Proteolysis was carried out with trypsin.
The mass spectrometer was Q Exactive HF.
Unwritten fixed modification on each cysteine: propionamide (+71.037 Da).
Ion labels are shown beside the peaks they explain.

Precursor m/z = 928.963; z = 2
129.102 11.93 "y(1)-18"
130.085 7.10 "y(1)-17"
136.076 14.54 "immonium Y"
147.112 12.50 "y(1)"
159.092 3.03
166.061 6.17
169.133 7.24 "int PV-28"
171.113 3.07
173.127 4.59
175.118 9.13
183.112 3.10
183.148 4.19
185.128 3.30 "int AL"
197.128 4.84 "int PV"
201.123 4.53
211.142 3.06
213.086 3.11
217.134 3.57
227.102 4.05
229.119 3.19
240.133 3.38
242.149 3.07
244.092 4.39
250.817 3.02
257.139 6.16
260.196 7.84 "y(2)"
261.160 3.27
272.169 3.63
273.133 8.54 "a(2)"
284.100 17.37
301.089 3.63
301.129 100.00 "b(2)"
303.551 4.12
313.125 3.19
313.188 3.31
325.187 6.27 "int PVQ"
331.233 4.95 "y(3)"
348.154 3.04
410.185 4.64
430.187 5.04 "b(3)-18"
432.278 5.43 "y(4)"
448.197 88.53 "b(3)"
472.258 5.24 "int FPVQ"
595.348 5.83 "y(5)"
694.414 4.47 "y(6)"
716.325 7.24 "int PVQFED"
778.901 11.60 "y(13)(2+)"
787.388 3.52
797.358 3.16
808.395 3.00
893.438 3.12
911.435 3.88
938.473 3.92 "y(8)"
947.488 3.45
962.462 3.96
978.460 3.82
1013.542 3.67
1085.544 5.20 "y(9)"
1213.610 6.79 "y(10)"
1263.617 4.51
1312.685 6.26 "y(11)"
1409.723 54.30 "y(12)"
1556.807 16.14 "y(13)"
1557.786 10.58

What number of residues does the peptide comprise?
The peptide is 15 residues long.

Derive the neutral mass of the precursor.
Neutral mass: 1855.911 Da; formula: (m/z − 1.00728) × 2.

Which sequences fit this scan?
- YHFPVQFEDVYTALK (prob. 99%)

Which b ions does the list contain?
b2 and b3.

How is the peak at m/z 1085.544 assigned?
Identity of m/z 1085.544: y(9) - the last 9 residues (FEDVYTALK), charge 1+.